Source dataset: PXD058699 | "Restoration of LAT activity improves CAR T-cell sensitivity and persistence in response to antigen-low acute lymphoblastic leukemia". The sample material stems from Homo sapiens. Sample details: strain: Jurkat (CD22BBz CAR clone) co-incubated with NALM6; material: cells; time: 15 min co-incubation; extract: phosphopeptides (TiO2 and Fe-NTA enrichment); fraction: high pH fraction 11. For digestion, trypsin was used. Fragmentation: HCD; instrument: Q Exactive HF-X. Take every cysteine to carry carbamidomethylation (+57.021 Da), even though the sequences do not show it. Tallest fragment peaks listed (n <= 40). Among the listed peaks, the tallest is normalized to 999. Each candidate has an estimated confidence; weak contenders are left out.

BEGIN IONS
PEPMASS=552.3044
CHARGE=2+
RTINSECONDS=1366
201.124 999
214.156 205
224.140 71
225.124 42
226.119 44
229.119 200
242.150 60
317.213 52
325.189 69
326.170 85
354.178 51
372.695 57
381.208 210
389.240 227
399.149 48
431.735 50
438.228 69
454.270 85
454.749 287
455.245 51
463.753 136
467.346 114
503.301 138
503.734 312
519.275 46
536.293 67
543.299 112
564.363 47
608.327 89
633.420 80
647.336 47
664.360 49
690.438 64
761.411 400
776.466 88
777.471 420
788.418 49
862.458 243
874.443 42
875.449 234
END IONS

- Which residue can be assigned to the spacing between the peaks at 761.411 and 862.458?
  Delta = 101.047; match: threonine (T) (residue mass 101.048).

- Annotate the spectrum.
  536.293 = y4, 664.360 = y5, 761.411 = y6, 381.208 = y6(2+), 862.458 = y7, 431.735 = y7(2+), 242.150 = b2, 519.275 = y4-NH3, 647.336 = y5-NH3, 372.695 = y6-NH3(2+), 224.140 = b2-H2O, 225.124 = b2-NH3, 325.189 = b3-H2O, 326.170 = b3-NH3, 214.156 = a2, 543.299 = precursor-H2O(2+), 354.178 = int PQQ

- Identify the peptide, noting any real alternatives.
  QITPQQQEK(+4.03) (0.99)

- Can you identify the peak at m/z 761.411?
  The peak at m/z 761.411 is the ion y6, which here means the last 6 residues (PQQQEK), charge 1+.

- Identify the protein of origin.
  DNA-dependent protein kinase catalytic subunit (PRKDC, P78527), residues 1043 to 1051.

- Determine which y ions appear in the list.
  y4, y5, y6 and y7.

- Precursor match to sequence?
  The m/z calculates to 552.3033, so the error is +2.0 ppm.